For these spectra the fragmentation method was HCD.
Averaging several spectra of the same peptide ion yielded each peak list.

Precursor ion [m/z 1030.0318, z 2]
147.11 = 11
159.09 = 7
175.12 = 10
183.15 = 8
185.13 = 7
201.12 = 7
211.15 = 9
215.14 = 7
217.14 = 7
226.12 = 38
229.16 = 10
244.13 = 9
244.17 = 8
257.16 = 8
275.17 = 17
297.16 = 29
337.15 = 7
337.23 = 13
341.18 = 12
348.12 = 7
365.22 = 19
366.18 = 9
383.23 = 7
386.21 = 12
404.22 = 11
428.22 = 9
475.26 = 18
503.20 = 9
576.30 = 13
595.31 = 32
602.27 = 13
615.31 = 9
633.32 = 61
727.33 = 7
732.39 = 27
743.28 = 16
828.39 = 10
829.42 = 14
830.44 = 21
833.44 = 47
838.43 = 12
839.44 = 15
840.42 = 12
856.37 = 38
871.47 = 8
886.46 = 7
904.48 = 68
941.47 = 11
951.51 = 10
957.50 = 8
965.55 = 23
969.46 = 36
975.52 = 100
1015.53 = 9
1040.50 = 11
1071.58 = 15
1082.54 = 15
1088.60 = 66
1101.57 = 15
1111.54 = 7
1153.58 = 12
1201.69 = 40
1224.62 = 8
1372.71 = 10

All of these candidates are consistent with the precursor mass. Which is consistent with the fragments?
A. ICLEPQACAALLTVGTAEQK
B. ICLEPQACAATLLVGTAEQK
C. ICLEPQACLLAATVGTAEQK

The peptide is ICLEPQACLLAATVGTAEQK (C). In terms of matched b and y ions, the counts are 9 for A, 8 for B and 12 for C.

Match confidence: high
Ion assignments: {"147.11": "y1", "275.17": "y2", "404.22": "y3", "475.26": "y4", "576.30": "y5", "633.32": "y6", "732.39": "y7", "833.44": "y8", "904.48": "y9", "975.52": "y10", "1088.60": "y11", "1201.69": "y12", "257.16": "y2-H2O", "386.21": "y3-H2O", "615.31": "y6-H2O", "886.46": "y9-H2O", "957.50": "y10-H2O", "1071.58": "y11-NH3", "185.13": "int(LA)", "201.12": "int(TV)", "226.12": "int(PQ)", "244.13": "int(AAT)", "297.16": "int(PQA)"}